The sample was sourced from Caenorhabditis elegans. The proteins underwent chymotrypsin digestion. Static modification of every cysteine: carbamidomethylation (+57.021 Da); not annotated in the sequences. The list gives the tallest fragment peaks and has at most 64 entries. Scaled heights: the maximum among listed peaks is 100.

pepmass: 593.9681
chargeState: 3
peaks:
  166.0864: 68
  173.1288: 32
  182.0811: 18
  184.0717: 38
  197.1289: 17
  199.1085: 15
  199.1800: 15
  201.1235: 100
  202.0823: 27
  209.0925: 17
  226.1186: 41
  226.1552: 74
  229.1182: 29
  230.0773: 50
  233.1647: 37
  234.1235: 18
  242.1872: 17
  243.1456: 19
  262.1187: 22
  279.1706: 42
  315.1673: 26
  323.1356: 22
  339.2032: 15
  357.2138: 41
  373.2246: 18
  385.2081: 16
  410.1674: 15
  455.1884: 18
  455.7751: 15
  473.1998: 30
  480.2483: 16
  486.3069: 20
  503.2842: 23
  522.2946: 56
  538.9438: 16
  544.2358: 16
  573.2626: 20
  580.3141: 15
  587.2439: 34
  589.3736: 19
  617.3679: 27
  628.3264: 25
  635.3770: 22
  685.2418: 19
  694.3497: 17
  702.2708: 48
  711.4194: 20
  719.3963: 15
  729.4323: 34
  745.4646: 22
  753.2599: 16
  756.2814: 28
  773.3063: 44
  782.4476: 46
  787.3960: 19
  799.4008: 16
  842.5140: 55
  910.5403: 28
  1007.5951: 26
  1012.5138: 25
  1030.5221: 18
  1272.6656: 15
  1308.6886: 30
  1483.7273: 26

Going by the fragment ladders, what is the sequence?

From precursor m/z 593.9681 and charge 3+, the neutral mass comes to 1778.882 Da.

In the y series, reading runs from the C-terminus and begins at water plus a proton (19.018):
y1 166.0864: +147.0686 = F
y2 279.1706: +113.0842 = L/I
y4 522.2946: +243.1240 = a gap consistent with D + K, or R + S
y5 635.3770: +113.0824 = L/I
y6 782.4476: +147.0706 = F
y7 910.5403: +128.0927 = K
y8 1007.5951: +97.0548 = P
y ion 1308.6886: +301.0935 = a gap consistent with D + W
What remains between the final y ion and the whole peptide (MH+)? 471.20 = a gap, not read here

For the b series, read from the N-terminus and start from a proton (1.007):
b2 230.0773: +229.0700 = a gap consistent with D + N
b ion 587.2439: +357.1666 = a gap, not read here
b ion 702.2708: +115.0269 = D
b ion 773.3063: +71.0355 = A

Between the cleavages of b 230.0773 and y 1308.6886, by the precursor mass: 242.13 = a gap consistent with E + L/I, or K + N
Between the cleavages of b 587.2439 and y 1308.6886, by the precursor mass: 115.04 = D

Sequence with mass gaps: <229.0700><242.13>DDAPKFL<243.1240>LF. L stands for leucine or isoleucine, which have the same mass.

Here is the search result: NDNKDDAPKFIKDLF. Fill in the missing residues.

ND weighs 229.070, for the gap of 229.0700.
NK weighs 242.138, for the gap of 242.13.
KD weighs 243.122, for the gap of 243.1240.
Total: 1778.884 Da calculated, 1778.882 Da from the precursor.

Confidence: 99%
Interpreted peaks: 166.09 is y(1), 279.17 is y(2), 522.29 is y(4), 635.38 is y(5), 782.45 is y(6), 910.54 is y(7), 455.78 is y(7)++, 1007.60 is y(8), 1308.69 is y(11), 230.08 is b(2), 587.24 is b(5), 702.27 is b(6), 773.31 is b(7), 573.26 is b(10)++, 617.37 is y(5)-H2O, 455.19 is b(4)-NH3, 685.24 is b(6)-NH3, 756.28 is b(7)-NH3, 1483.73 is b(13)-H2O, 799.40 is b(14)-NH3++, 202.08 is a(2), 357.21 is int(IKD), 373.22 is int(PKF), 473.20 is int(DNKD), 486.31 is int(PKFI), 729.43 is int(PKFIKD)